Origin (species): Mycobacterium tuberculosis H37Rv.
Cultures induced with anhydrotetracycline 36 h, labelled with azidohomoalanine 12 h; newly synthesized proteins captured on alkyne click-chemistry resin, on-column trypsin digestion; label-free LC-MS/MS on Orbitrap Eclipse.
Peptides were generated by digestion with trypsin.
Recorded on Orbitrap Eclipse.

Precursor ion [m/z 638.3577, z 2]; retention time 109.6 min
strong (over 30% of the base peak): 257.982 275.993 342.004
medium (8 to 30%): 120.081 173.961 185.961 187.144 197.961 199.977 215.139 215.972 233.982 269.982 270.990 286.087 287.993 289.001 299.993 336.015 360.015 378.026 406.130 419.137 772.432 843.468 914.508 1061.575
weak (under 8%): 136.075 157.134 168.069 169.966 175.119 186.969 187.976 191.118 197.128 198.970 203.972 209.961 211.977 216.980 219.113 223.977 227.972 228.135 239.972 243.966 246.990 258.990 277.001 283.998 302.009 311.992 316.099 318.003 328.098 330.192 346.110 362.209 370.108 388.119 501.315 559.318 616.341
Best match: TLFAAGVDAAALR [almost certain, 99%]
Modified residues: none | Error: +2.0 ppm | Bonds covered: 7 of 12 | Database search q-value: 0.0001 | Order not shown by the fragments: T1-L2, G6-V7, A9-L12
Explained peaks: 120.081: imm F; 175.119: y(1); 187.144: a(2); 197.128: b(2)-H2O; 215.139: b(2); 362.209: b(3); 501.315: y(5); 616.341: y(6); 772.432: y(8); 843.468: y(9); 914.508: y(10); 1061.575: y(11)